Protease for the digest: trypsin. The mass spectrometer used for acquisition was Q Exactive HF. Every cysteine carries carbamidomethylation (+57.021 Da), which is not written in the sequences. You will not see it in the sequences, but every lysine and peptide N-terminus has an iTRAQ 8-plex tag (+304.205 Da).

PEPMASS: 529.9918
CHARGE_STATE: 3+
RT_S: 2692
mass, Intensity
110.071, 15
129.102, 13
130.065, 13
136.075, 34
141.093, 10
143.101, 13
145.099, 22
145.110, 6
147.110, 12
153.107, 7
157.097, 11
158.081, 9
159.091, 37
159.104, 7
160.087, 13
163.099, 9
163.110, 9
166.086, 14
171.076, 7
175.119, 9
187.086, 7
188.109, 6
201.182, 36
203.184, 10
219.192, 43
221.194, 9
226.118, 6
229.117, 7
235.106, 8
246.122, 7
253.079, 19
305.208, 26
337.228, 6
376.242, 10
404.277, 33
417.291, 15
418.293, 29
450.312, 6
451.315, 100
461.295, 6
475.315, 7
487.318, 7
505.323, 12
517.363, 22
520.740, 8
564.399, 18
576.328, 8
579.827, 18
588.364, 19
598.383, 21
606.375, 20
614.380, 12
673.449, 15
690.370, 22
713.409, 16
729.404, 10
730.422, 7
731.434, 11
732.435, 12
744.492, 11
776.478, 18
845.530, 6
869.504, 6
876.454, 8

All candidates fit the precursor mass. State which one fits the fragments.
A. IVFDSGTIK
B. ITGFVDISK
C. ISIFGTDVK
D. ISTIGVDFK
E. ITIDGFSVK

D, ISTIGVDFK.

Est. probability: 99%
What each peak is:
ion	m/z
tag ion	305.208
b1	418.293
y1	451.315
b2-H2O	487.318
b2	505.323
b3-H2O	588.364
y2	598.383
b3	606.375
y3	713.409
b5	776.478
y5	869.504